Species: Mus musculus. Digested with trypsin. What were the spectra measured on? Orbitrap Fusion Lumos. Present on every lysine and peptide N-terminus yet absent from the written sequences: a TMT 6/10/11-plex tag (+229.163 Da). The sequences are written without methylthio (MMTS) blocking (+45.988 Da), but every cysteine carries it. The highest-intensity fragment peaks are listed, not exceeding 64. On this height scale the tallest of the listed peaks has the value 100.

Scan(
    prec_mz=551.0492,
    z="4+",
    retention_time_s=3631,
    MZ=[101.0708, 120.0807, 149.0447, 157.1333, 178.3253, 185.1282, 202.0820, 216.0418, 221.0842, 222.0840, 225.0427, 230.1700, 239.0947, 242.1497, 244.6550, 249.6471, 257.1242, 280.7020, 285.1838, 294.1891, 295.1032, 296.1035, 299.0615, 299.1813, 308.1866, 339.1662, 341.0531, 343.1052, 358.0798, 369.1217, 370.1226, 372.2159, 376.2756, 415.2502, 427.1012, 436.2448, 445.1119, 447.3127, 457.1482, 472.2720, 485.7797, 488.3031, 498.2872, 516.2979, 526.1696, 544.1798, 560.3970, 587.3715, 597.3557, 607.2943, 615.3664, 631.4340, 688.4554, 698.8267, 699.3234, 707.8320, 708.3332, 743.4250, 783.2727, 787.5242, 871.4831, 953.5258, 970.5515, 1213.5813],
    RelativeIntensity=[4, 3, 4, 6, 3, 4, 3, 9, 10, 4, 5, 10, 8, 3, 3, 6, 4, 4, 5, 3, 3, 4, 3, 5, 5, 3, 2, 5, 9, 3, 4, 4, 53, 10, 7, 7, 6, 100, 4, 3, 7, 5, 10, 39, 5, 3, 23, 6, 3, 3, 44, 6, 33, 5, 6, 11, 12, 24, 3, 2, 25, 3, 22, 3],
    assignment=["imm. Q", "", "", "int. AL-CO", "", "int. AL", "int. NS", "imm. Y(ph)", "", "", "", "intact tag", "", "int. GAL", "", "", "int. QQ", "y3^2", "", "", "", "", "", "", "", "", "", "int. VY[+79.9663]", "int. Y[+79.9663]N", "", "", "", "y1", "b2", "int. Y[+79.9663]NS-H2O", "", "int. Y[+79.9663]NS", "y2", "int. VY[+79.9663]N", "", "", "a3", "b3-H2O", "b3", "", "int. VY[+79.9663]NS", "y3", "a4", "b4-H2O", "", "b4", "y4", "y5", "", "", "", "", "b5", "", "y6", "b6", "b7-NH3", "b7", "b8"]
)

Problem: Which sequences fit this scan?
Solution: GQTVQQVY[+79.9663]NSVGALAK
Certainty: near certain
Not ruled out: none found